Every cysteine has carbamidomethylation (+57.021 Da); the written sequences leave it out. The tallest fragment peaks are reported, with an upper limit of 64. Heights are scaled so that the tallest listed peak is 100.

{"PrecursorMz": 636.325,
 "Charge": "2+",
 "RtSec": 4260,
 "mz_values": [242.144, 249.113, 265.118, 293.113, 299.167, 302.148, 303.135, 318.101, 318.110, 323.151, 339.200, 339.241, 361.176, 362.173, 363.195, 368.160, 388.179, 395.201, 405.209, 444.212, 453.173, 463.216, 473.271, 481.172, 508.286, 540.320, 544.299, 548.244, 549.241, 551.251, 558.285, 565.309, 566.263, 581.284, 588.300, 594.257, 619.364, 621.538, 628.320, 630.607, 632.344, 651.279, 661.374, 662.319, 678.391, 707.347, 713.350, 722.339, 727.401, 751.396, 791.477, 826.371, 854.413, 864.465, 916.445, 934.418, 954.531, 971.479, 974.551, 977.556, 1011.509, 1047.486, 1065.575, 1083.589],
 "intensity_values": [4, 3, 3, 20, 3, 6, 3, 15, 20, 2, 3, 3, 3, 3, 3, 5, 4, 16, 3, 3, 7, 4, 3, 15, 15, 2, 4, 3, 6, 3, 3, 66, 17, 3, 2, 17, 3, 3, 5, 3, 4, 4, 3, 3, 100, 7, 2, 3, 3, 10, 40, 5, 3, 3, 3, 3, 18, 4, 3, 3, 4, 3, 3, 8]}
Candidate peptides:
  GMEYIIGLGYR - very strong
Molecular formula: C58H90N14O16S
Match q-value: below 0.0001
Stretches of unproven order: G1-M2, G9-R11
Matched peaks:
395.201  y3
508.286  y4
565.309  y5
678.391  y6
791.477  y7
954.531  y8
1083.589  y9
318.110  b3
481.172  b4
594.257  b5
707.347  b6
661.374  y6-NH3
1065.575  y9-H2O
916.445  b9-H2O
566.263  a5
265.118  internal EY-CO
293.113  internal EY

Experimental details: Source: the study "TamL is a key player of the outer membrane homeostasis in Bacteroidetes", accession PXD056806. Sample origin: Flavobacterium johnsoniae. Sample details: medium: CYE medium. Enzyme: trypsin. Measured on timsTOF Pro.